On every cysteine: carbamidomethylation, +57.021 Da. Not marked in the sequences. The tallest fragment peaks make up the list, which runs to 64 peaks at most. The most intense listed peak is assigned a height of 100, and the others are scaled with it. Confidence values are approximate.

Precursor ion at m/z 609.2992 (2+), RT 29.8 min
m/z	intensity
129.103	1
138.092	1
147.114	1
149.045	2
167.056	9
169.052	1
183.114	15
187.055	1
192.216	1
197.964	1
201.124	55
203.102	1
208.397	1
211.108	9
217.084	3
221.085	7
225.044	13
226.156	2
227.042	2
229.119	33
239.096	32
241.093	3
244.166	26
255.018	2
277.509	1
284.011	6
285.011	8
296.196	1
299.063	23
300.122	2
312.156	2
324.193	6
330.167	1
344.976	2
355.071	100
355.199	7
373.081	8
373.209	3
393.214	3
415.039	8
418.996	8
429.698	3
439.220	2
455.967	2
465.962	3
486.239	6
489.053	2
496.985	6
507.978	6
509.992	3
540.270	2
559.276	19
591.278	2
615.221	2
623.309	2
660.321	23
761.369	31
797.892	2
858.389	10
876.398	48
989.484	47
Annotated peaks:
ion	m/z
y1-H2O	129.103
y1	147.114
a2	201.124
internal-TT	203.102
b2-H2O	211.108
internal-DT	217.084
y2-H2O	226.156
b2	229.119
y2	244.166
internal-LDT-H2O	312.156
b3-H2O	324.193
internal-LDT	330.167
y3-H2O	355.199
y3	373.209
y8-H2O^2	429.698
b4-H2O	439.220
y9-H2O^2	486.239
b5-H2O	540.270
y5	559.276
y6	660.321
y7	761.369
y8-H2O	858.389
y8	876.398
y9	989.484
Shortlist:
1. EVLDTTGEEPK (0.99)
PTMs: none
Precursor mass error: +1.3 ppm
Share of listed intensity explained: 54%
Bonds covered: 8 of 10
Protein match: Ubiquitin-like modifier-activating enzyme 6 (UBA6, A0AVT1)
Position in protein: 204-214
Species: Homo sapiens
Measured neutral mass: 1216.584 Da
Order taken from the database: E1-V2, G7-E8

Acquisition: The biological material was derived from Homo sapiens. Fragmented by HCD.